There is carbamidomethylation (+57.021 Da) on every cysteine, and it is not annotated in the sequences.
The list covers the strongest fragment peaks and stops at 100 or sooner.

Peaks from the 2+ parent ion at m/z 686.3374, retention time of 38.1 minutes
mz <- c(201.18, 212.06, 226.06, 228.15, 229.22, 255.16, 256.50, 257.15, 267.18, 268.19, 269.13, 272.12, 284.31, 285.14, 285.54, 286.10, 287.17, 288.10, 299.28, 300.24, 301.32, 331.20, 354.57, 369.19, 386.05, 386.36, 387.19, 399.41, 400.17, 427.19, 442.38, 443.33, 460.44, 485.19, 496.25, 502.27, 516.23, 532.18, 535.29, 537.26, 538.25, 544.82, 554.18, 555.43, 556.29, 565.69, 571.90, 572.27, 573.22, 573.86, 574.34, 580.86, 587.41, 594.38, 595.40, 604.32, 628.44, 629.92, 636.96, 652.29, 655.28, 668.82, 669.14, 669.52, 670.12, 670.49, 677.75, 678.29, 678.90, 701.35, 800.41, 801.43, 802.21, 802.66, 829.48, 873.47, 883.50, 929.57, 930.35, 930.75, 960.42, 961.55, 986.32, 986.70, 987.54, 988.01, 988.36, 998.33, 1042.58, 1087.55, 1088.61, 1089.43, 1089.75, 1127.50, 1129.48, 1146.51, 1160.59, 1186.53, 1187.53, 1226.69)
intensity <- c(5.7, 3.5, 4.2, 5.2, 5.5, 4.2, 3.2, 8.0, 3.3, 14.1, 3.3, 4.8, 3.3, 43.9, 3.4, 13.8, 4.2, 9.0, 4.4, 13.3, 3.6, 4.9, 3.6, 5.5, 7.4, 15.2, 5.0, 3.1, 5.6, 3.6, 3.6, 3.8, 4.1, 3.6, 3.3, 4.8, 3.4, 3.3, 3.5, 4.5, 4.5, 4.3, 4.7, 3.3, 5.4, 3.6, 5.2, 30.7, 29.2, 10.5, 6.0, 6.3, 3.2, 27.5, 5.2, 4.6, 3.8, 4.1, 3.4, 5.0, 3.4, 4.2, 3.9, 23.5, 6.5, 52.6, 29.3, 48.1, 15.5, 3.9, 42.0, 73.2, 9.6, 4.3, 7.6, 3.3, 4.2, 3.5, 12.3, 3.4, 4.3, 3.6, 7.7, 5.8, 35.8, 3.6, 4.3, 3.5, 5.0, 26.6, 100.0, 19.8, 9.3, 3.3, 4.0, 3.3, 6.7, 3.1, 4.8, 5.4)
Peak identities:
* 604.32 = y5
* 800.41 = y7 +PV
* 1087.55 = y10 +TGE
* 1186.53 = y11 +V
* 285.14 = b3 +NAV
* 386.36 = b4 +T
* 443.33 = b5 +G
* 572.27 = b6 +E
* 669.52 = b7 +P
* 228.15 = y2-H2O
* 267.18 = b3-H2O
* 268.19 = b3-NH3
* 369.19 = b4-NH3
* 554.18 = b6-H2O
* 652.29 = b7-NH3
* 257.15 = a3
* 678.29 = p-NH3++
* 387.19 = b4 iso1
Match: NAVTGEPVNDEVK
Match probability: 99%
PTMs: none; Theoretical neutral mass: 1370.6678 Da; Precursor mass error: -5.5 ppm; Precursor neutral mass: 1370.660 Da

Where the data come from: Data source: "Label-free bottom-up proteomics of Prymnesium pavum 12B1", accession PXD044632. The analysed material came from Prymnesium parvum. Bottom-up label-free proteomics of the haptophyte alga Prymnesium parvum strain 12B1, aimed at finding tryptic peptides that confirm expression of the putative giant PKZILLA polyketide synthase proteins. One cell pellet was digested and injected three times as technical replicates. Conditions of this sample: strain: 12B1; material: lyophilized cell pellet; extract: tryptic peptides (urea/SDS lysate). Cleavage enzyme: trypsin. Run on Orbitrap Fusion, fragmented with CID. Fragment tolerance: 0.5 m/z.